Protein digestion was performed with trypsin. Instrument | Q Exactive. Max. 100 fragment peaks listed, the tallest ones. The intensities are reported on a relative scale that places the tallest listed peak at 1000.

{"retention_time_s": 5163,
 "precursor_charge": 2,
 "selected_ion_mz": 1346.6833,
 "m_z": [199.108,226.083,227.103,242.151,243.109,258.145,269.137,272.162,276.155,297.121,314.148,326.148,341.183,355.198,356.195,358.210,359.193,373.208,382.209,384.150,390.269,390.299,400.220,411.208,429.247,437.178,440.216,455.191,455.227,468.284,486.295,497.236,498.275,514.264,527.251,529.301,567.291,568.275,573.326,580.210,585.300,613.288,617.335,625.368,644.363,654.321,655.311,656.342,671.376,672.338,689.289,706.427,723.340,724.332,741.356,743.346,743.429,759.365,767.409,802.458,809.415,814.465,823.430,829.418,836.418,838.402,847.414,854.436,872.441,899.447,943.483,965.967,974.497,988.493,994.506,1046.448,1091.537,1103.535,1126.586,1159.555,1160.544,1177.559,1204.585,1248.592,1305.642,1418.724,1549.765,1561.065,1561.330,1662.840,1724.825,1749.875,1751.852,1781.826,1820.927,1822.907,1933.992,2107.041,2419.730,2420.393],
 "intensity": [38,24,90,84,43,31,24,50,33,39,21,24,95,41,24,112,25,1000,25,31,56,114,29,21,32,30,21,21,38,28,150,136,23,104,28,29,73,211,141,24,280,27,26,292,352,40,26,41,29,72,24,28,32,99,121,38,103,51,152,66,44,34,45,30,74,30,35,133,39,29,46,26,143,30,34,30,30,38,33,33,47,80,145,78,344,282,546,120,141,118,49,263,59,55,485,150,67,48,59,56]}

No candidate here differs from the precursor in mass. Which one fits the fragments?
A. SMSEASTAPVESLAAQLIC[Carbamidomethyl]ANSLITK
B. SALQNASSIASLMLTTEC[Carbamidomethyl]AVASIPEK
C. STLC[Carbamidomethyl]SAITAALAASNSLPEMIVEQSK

B: SALQNASSIASLMLTTEC[Carbamidomethyl]AVASIPEK. Match counts for b and y ions: 0 for A, 25 for B and 0 for C.

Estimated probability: 99%
What each peak is: 373.21 [y(3)], 1549.77 [y(14)], 1820.93 [y(17)], 644.36 [y(6)], 1305.64 [y(12)], 1418.72 [y(13)], 585.30 [b(6)], 1749.88 [y(16)], 568.28 [b(6)-NH3], 486.30 [y(4)], 1204.59 [y(11)], 974.50 [y(9)], 573.33 [y(5)], 497.24 [b(5)-NH3], 854.44 [b(9)-H2O], 741.36 [b(8)-H2O], 1662.84 [y(15)], 514.26 [b(5)], 743.43 [y(7)], 227.10 [int(PE)], 242.15 [int(LQ)], 567.29 [b(6)-H2O], 672.34 [b(7)], 1933.99 [y(18)], 759.37 [b(8)], 272.16 [b(3)], 943.48 [b(10)], 243.11 [int(QN)], 355.20 [y(3)-H2O], 654.32 [b(7)-H2O], 872.44 [b(9)], 1103.54 [y(10)], 199.11 [int(PE-CO)], 814.47 [y(8)], 1126.59 [b(12)-NH3], 276.16 [y(2)], 258.15 [y(2)-H2O], 400.22 [b(4)], 468.28 [y(4)-H2O], 655.31 [b(7)-NH3], 359.19 [int(ASSI)], 382.21 [b(4)-H2O], 356.20 [int(LQN)], 314.15 [int(QNA)]